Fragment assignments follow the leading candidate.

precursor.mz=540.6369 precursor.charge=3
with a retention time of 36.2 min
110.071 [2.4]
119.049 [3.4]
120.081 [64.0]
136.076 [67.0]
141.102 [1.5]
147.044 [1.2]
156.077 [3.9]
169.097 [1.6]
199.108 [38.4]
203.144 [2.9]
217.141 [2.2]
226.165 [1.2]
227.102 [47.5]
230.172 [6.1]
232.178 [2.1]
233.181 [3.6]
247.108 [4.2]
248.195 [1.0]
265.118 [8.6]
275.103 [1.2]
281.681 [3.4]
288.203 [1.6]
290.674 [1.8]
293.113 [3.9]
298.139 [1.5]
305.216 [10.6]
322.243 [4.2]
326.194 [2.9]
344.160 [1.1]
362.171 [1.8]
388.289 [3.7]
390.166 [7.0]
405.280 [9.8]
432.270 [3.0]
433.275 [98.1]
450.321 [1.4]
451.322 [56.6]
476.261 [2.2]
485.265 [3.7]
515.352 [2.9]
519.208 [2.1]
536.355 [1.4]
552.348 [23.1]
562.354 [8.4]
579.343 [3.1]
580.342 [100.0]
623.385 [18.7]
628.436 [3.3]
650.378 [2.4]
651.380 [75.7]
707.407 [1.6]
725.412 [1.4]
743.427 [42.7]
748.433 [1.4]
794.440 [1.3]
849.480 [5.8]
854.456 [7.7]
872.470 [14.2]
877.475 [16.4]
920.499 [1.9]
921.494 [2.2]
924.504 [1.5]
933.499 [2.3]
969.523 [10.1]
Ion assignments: y1 at 451.322; y1++ at 226.165; y3 at 743.427; y4 at 872.470; y5 at 969.523; y5++ at 485.265; b1 at 433.275; b2 at 580.342; b3 at 651.380; b4 at 748.433; b5 at 877.475; y2-H2O at 562.354; y2-H2O++ at 281.681; y3-H2O at 725.412; y4-H2O at 854.456; y5-H2O++ at 476.261; a1 at 405.280; a2 at 552.348; a3 at 623.385; a5 at 849.480; AP-CO internal at 141.102; AP internal at 169.097; PE-CO internal at 199.108; PE internal at 227.102; EY-CO internal at 265.118; EY-H2O internal at 275.103; EY internal at 293.113; APE internal at 298.139; PEY internal at 390.166; PEYE internal at 519.208; immonium F at 120.081; immonium Y at 136.076; cleaved tag at 305.216
Top hit: (tmtpro)-QFAPEYEK(tmtpro) - 99%
PTMs: a TMTpro tag on the N-terminus and a TMTpro tag on K8
Elemental formula: C63[13C]14H116N12[15N]4O21
Calculated monoisotopic mass: 1618.8852 Da
Share of listed intensity explained: 91%
Backbone bonds with an ion: 6 of 7
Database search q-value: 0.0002
Precursor neutral mass: 1618.889 Da
Residues whose order the peaks leave open: Y6-E7

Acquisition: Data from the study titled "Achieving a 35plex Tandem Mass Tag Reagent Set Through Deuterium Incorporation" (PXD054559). The sample was prepared from Homo sapiens. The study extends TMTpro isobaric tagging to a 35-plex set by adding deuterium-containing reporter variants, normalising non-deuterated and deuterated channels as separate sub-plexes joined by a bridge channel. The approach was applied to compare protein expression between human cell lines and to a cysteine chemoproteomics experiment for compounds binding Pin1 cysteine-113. The sample: material: cells. Protease for the digest: trypsin. Fragmentation technique: HCD.